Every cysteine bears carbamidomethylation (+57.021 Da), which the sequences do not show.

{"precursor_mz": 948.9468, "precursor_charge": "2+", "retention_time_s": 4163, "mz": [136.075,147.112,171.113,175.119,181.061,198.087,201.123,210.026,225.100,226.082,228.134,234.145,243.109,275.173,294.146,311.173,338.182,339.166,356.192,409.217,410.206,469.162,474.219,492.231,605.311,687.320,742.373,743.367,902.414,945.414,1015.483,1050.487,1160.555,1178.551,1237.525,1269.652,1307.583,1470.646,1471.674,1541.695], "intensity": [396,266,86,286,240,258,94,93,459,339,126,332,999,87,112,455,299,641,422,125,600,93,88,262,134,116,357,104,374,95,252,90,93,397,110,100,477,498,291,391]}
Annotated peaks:
| m/z | ion |
|---|---|
| 136.075 | immonium Y |
| 147.112 | y_1 |
| 225.100 | b_2-H2O |
| 226.082 | b_2-NH3 |
| 228.134 | internal NI |
| 234.145 | y_2 |
| 243.109 | b_2 |
| 338.182 | b_3-H2O |
| 339.166 | b_3-NH3 |
| 356.192 | b_3 |
| 409.217 | b_4-H2O |
| 410.206 | b_4-NH3 |
| 474.219 | y_4-H2O |
| 492.231 | y_4 |
| 605.311 | y_5 |
| 742.373 | y_6 |
| 902.414 | y_7 |
| 1015.483 | y_8 |
| 1160.555 | y_9-H2O |
| 1178.551 | y_9 |
| 1307.583 | y_10 |
| 1470.646 | y_11 |
| 1541.695 | y_12 |
Candidate: QNIAYEYLCHLEESK
Match probability: 99%
Close rivals: -
Elemental formula: C83H125N21O28S | Calculated mass: 1895.8724 Da | Error: +3.5 ppm | Matched intensity: 75% | Bond coverage: 12 of 14 | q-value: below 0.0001 | From protein: Ras GTPase-activating-like protein IQGAP1 (DPMN_106592, A0A9D4K591) | Residues: 155-169 | Precursor neutral mass: 1895.879 Da | Residues whose order the peaks leave open: Q1-N2

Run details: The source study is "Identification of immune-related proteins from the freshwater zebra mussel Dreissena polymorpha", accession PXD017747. This sample is of Dreissena polymorpha origin. The protein sample was treated with trypsin for digestion. Instrument | Q Exactive HF.